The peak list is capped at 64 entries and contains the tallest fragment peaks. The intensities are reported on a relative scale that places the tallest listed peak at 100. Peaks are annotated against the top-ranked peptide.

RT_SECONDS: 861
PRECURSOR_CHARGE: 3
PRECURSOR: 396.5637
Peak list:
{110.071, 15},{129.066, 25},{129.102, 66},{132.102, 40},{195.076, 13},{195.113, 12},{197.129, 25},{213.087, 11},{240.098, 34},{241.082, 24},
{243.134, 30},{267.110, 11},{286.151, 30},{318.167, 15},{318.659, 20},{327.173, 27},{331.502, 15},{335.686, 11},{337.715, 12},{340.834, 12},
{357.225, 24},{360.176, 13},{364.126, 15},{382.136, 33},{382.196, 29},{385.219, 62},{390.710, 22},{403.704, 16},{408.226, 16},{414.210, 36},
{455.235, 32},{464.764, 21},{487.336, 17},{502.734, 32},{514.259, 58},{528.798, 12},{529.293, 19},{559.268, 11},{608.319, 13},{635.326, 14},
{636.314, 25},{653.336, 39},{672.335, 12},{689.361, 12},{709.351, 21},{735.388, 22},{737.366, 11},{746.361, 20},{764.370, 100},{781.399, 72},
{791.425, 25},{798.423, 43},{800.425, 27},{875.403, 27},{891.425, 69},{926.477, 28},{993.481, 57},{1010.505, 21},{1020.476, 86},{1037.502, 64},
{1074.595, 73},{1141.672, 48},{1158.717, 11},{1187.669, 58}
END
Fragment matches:
| m/z | ion |
|---|---|
| 385.219 | b3 |
| 514.259 | b4 |
| 1187.669 | precursor |
| 132.102 | y1 |
| 286.151 | b2 |
| 243.134 | y2-NH3 |
| 800.425 | b7 |
| 357.225 | a3 |
| 464.764 | b8²⁺ |
| 528.798 | b9²⁺ |
| 337.715 | y6²⁺ |
| 672.335 | b6 |
Sequence: REVESAKKQL
Probability correct: 99%
Modifications: none; Calculated mass: 1186.6670 Da; Intensity explained: 20%; Taxon: Homo sapiens; Measured neutral mass: 1186.669 Da; Residues the ladder does not order: R1-E2, S5-A6

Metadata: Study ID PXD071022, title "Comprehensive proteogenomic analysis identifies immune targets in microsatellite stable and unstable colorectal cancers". In terms of species, the sample is from Homo sapiens. Sample details: material: primary tumor tissue (large intestine); clinical group: colorectal adenocarcinoma; extract: HLA class I peptides (W6/32 immunoprecipitation). Sample preparation did not include digestion with a protease. Mass spectrometer: Orbitrap Ascend.